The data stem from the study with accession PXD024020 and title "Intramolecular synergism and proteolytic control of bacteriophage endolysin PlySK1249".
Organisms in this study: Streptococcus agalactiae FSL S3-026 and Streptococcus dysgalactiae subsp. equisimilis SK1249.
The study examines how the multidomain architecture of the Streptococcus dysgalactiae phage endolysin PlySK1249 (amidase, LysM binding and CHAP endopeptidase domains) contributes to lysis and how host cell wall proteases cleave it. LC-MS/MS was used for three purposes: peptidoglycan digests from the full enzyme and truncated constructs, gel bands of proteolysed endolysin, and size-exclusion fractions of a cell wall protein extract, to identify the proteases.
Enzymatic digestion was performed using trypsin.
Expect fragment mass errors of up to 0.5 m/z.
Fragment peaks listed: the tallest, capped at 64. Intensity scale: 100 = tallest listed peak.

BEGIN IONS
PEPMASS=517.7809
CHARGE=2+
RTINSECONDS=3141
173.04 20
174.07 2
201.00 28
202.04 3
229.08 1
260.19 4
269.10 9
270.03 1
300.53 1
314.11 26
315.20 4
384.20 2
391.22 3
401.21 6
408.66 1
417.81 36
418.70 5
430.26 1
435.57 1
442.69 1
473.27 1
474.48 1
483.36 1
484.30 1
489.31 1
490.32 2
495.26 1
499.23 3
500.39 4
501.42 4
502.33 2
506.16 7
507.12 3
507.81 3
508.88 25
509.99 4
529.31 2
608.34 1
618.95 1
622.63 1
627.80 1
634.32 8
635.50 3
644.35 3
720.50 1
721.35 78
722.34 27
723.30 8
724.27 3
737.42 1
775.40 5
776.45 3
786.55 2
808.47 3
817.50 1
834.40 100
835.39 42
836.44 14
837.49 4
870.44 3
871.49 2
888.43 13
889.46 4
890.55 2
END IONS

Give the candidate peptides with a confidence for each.
SLISQDMLK, probability 0.99

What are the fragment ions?
y2 at 260.19; y3 at 391.22; y4 at 506.16; y5 at 634.32; y6 at 721.35; y7 at 834.40; y7 2+ at 417.81; b2 at 201.00; b3 at 314.11; b4 at 401.21; b6 at 644.35; b7 at 775.40; b8 at 888.43; b8-H2O at 870.44; a2 at 173.04; p-H2O 2+ at 508.88; y4 isotope at 507.12; y5 isotope at 635.50; y6 isotope at 722.34; b7 isotope at 776.45; y7 isotope at 835.39; b8 isotope at 889.46